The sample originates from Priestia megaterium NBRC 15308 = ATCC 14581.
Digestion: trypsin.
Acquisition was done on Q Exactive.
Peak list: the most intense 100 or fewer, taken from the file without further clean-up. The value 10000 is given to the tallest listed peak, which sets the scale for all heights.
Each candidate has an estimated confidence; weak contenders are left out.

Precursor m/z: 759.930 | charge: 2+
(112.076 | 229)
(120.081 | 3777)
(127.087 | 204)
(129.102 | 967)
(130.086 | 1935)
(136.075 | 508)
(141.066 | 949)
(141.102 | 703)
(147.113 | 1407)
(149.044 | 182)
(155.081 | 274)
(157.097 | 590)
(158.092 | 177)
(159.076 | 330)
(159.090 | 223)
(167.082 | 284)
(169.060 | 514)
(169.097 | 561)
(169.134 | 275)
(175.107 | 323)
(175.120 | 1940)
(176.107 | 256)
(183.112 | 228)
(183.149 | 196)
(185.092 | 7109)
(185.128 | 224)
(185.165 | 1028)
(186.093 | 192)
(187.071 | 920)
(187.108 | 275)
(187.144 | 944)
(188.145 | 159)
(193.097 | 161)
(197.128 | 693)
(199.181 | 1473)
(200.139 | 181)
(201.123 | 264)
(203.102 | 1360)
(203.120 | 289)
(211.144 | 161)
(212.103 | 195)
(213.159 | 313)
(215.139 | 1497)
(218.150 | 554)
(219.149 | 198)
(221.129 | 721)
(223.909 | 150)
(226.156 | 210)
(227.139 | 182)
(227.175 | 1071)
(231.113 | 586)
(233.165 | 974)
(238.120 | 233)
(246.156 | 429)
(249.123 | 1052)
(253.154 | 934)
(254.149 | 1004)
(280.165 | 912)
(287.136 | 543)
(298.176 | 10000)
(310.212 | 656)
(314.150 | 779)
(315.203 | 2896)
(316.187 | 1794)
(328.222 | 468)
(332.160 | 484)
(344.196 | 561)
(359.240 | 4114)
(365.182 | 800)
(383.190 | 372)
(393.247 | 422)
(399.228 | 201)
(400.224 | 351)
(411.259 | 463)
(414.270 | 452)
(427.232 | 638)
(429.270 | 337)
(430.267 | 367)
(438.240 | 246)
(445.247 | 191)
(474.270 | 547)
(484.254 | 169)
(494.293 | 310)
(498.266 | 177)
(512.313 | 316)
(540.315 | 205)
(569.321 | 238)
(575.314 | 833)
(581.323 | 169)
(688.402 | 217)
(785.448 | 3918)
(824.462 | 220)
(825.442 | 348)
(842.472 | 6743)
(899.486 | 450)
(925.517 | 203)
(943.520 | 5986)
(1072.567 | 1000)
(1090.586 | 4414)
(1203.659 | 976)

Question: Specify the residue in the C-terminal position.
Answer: Arginine, i.e. R.

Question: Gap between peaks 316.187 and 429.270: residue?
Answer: That is a gap of 113.083, so it matches leucine or isoleucine (L/I) (residue mass 113.084).

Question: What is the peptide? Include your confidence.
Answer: TTLLFTGPLTDLAR
Est. probability: 0.99

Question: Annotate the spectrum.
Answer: 120.081 imm(F) | 127.087 internal GP-CO | 141.066 internal TG-H2O | 155.081 internal GP | 158.092 y1-NH3 | 159.076 internal TG | 175.107 a2 | 175.120 y1 | 183.149 internal PL-CO | 185.092 b2-H2O | 185.128 internal LA | 186.093 b2-H2O isotope | 187.144 internal TL-CO | 188.145 internal TL-CO isotope | 197.128 internal TL-H2O | 199.181 internal LL-CO | 203.102 b2 | 211.144 internal PL | 215.139 internal TL | 221.129 internal FT-CO | 227.175 internal LL | 231.113 internal FT-H2O | 246.156 y2 | 249.123 internal FT | 298.176 b3-H2O | 310.212 internal TLL-H2O | 316.187 b3 | 328.222 internal TLL | 359.240 y3 | 411.259 b4-H2O | 429.270 b4 | 474.270 y4 | 575.314 y5 | 688.402 y6 | 785.448 y7 | 824.462 y8-H2O | 825.442 y8-NH3 | 842.472 y8 | 925.517 y9-H2O | 943.520 y9 | 1072.567 y10-H2O | 1090.586 y10 | 1203.659 y11

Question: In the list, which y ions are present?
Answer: y1, y2, y3, y4, y5, y6, y7, y8, y9, y10 and y11.